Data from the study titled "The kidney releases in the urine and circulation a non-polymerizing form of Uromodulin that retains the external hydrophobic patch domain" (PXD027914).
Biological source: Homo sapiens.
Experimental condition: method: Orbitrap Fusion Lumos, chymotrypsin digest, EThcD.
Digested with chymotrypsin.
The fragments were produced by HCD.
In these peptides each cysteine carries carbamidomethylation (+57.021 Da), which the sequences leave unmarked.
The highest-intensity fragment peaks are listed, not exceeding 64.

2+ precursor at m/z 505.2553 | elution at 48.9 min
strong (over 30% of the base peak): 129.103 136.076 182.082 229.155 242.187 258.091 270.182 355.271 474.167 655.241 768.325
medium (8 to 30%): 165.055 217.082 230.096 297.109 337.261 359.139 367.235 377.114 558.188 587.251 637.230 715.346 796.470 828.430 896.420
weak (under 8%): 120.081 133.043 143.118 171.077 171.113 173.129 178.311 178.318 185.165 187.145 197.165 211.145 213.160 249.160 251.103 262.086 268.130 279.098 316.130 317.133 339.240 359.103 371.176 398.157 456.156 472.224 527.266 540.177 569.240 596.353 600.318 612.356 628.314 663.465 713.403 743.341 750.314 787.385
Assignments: 182.082: y1 +Y, 297.109: y2 +D, 398.157: y3 +T, 558.188: y4 +C, 655.241: y5 +P, 768.325: y6 +I, 896.420: y7 +K, 242.187: b2 +IK, 355.271: b3 +I, 612.356: b5 +PC, 713.403: b6 +T, 828.430: b7 +D, 279.098: y2-H2O, 540.177: y4-H2O, 637.230: y5-H2O, 750.314: y6-H2O, 337.261: b3-H2O, 211.145: internal IP, 217.082: internal TD, 230.096: internal PC-CO, 258.091: internal PC, 262.086: internal CT, 339.240: internal KIP, 359.103: internal CTD-H2O, 359.139: internal PCT, 371.176: internal IPC, 377.114: internal CTD, 472.224: internal IPCT, 474.167: internal PCTD, 133.043: imm C(cam), 136.076: imm Y
Top candidate: IKIPCTDY - 0.99
PTMs: only the fixed ones; Chemical formula: C45H72N10O14S; Precursor error: +1.0 ppm; Cleavages seen: 7 of 7; Species: Homo sapiens